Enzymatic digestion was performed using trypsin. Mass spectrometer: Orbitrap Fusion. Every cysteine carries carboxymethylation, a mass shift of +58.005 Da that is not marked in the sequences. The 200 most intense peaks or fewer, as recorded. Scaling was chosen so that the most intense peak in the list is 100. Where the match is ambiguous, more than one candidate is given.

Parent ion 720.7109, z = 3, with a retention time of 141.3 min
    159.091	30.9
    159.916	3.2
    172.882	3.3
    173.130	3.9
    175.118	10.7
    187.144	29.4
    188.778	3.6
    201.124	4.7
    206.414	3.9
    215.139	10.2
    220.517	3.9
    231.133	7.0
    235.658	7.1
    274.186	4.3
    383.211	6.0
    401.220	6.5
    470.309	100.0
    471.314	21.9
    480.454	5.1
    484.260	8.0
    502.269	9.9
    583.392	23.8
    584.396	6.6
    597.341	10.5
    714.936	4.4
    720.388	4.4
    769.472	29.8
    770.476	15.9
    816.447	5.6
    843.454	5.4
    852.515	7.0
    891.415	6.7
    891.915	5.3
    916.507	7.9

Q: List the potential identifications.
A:
* TLWTILDGTDQM[Oxidation]WLPVVR (prob. 99%)

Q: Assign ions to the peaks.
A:
159.091,immonium W
175.118,y1
187.144,a2
215.139,b2
235.658,y4 2+
274.186,y2
383.211,b3-H2O
401.220,b3
470.309,y4
471.314,y4 isotope
484.260,b4-H2O
502.269,b4
583.392,y5
584.396,y5 isotope
597.341,b5-H2O
769.472,y6
770.476,y6 isotope
843.454,b7
916.507,y7

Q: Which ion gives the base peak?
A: That's y4 at m/z 470.309, in other words the last 4 residues (PVVR), charge 1+.

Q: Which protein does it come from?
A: Phosphoglycerate mutase (PGAM2, B5KJG2), residues 66 to 83; it is shared, with other genes numbering 1.

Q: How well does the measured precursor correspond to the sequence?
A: From the calculated m/z, 720.7101, an error of +1.1 ppm follows.